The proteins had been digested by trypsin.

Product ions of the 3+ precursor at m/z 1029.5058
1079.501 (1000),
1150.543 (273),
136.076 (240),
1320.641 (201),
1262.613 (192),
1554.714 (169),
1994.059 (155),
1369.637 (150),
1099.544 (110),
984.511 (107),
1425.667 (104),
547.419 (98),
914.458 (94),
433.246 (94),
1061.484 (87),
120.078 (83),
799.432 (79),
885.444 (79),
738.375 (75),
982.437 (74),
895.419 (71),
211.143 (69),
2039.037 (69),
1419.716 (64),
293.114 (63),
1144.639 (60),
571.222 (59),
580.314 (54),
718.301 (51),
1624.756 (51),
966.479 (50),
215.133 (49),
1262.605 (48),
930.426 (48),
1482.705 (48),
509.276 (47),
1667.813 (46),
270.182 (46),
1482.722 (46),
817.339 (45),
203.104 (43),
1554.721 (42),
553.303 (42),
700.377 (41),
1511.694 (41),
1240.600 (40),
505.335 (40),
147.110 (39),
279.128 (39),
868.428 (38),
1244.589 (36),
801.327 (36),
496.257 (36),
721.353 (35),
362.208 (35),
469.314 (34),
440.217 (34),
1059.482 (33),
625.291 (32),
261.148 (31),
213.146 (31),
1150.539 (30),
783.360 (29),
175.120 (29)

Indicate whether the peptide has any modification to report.
Negative.

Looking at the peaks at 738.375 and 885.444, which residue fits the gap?
Delta = 147.069; match: phenylalanine (F) (residue mass 147.068).

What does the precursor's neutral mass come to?
3085.496 Da [(m/z − 1.00728) × 3].

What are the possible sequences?
NAPGGVELFVDYYEIVGLAPSGEEAFTNK
Assignment confidence: 99%

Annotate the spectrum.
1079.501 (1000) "y10",
1150.543 (273) "n/a",
136.076 (240) "imm. Y",
1320.641 (201) "y13",
1262.613 (192) "n/a",
1554.714 (169) "b14",
1994.059 (155) "n/a",
1369.637 (150) "n/a",
1099.544 (110) "b11",
984.511 (107) "b10",
1425.667 (104) "b13",
547.419 (98) "n/a",
914.458 (94) "n/a",
433.246 (94) "n/a",
1061.484 (87) "y10-H2O",
120.078 (83) "n/a",
799.432 (79) "n/a",
885.444 (79) "b9",
738.375 (75) "b8",
982.437 (74) "y9",
895.419 (71) "y8",
211.143 (69) "n/a",
2039.037 (69) "n/a",
1419.716 (64) "y14",
293.114 (63) "int(YE)",
1144.639 (60) "n/a",
571.222 (59) "n/a",
580.314 (54) "y5",
718.301 (51) "n/a",
1624.756 (51) "n/a",
966.479 (50) "n/a",
215.133 (49) "n/a",
1262.605 (48) "b12",
930.426 (48) "n/a",
1482.705 (48) "n/a",
509.276 (47) "y4",
1667.813 (46) "b15",
270.182 (46) "int(IVG)",
1482.722 (46) "n/a",
817.339 (45) "n/a",
203.104 (43) "n/a",
1554.721 (42) "n/a",
553.303 (42) "n/a",
700.377 (41) "n/a",
1511.694 (41) "n/a",
1240.600 (40) "n/a",
505.335 (40) "n/a",
147.110 (39) "y1",
279.128 (39) "n/a",
868.428 (38) "b9-NH3",
1244.589 (36) "b12-H2O",
801.327 (36) "n/a",
496.257 (36) "b6",
721.353 (35) "b8-NH3",
362.208 (35) "y3",
469.314 (34) "n/a",
440.217 (34) "int(PGGVE)",
1059.482 (33) "n/a",
625.291 (32) "b7",
261.148 (31) "n/a",
213.146 (31) "n/a",
1150.539 (30) "y11",
783.360 (29) "n/a",
175.120 (29) "n/a"

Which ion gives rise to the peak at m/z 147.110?
m/z 147.110 is y1: the last residue (K), charge 1+.